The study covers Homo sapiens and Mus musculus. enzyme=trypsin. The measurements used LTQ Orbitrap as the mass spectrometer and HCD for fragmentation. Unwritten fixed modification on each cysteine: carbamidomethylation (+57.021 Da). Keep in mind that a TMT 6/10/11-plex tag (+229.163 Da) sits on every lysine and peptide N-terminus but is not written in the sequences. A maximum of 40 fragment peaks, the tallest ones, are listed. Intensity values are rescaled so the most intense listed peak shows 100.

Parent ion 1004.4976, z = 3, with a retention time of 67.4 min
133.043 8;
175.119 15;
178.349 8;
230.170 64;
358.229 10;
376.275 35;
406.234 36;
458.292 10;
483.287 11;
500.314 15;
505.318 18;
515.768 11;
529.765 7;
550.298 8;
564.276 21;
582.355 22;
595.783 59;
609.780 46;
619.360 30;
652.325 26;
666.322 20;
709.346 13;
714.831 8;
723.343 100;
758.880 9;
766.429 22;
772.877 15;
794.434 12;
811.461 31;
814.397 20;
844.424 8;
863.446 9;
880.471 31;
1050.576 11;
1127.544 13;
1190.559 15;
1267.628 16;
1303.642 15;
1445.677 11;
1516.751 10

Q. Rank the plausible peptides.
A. NRVPDSCCINVTVGCGINFNEK
Posterior probability: 99%
Runners-up: none in contention

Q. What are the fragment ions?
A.
ion	m/z
imm(C(cam))	133.04
intact tag	230.17
y1	376.28
b5++	406.23
b2-NH3	483.29
b2	500.31
y2	505.32
b7++	529.77
b3-NH3	582.36
b8++	609.78
y3	619.36
b9++	666.32
b10-NH3++	714.83
b10++	723.34
y4	766.43
b11++	772.88
b5-NH3	794.43
b5	811.46
b12-H2O++	814.40
y5-NH3	863.45
y5	880.47
y7	1050.58
y9	1267.63
b10	1445.68

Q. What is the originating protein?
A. CD63 antigen (CD63, P08962, Homo sapiens), residues 163 to 184.

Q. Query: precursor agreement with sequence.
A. Theory gives m/z 1004.5016; the error is then -4.0 ppm.

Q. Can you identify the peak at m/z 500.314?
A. m/z 500.314 corresponds to b2, i.e. the first 2 residues (NR), charge 1+.

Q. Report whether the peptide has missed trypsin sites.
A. After R2; 1 in total.